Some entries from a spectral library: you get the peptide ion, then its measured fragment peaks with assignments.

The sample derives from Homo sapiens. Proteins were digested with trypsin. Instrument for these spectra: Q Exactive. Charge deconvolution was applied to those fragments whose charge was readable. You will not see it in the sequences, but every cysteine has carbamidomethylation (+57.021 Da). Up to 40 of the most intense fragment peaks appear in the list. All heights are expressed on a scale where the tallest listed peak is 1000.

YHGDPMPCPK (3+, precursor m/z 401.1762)
84.045: 154
84.081: 302 [imm(K-NH3)]
86.097: 1000
101.071: 111
102.055: 67
104.053: 808 [imm(M)]
110.071: 304 [imm(H)]
115.087: 203
120.081: 144
129.102: 329 [y1-H2O]
130.086: 112 [y1-NH3]
133.043: 59 [imm(C(cam))]
136.075: 74 [imm(Y)]
141.066: 227
147.113: 210 [y1]
157.133: 46
175.119: 68
195.088: 46 [int HG]
226.154: 114 [y2-H2O]
230.095: 188 [int PC-CO]
237.093: 51 [b4^2]
244.165: 677 [y2]
258.090: 433 [int PC]
288.133: 70
301.129: 129 [b2]
307.143: 64
310.114: 115 [int HGD]
320.098: 47
404.196: 123 [y3]
427.171: 49
435.162: 54
455.166: 98 [b4-H2O]
473.177: 324 [b4]
501.248: 646 [y4]
511.192: 100
515.252: 67
542.234: 74 [a5]
570.230: 292 [b5]
616.338: 59
687.376: 53
Match probability: 99%